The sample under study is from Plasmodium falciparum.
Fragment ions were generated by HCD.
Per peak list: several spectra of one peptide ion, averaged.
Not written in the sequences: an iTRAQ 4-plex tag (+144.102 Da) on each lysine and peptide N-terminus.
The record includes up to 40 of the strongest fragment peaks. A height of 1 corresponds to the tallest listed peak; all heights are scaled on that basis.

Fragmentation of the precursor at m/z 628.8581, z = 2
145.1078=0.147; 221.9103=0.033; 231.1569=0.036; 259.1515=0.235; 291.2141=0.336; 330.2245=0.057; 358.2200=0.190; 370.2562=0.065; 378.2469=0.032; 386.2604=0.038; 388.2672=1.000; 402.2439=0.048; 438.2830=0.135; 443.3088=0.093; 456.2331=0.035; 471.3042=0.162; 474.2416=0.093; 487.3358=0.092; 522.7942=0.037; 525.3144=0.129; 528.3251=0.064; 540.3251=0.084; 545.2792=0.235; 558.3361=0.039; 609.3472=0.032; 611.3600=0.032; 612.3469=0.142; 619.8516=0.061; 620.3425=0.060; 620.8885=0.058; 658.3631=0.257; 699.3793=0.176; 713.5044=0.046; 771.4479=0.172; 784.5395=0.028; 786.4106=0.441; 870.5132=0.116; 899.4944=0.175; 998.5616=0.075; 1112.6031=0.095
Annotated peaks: 291.2141 = y_1 +K | 438.2830 = y_2 +F | 525.3144 = y_3 +S | 612.3469 = y_4 +S | 699.3793 = y_5 +S | 786.4106 = y_6 +S | 899.4944 = y_7 +I | 998.5616 = y_8 +V | 259.1515 = b_1 +N | 358.2200 = b_2 +V | 471.3042 = b_3 +I | 558.3361 = b_4 +S | 540.3251 = b_4-H2O | 231.1569 = a_1 | 330.2245 = a_2 | 443.3088 = a_3 | 619.8516 = precursor-H2O++ | 620.3425 = precursor-NH3++ | 145.1078 = intact tag
Possible peptides: {"NVISSSSFK": 0.99}
Mods: only the fixed ones
Elemental formula: C50[13C]6H93N13[15N]2O17
Bonds covered: 8 of 8
Order not shown by the fragments: none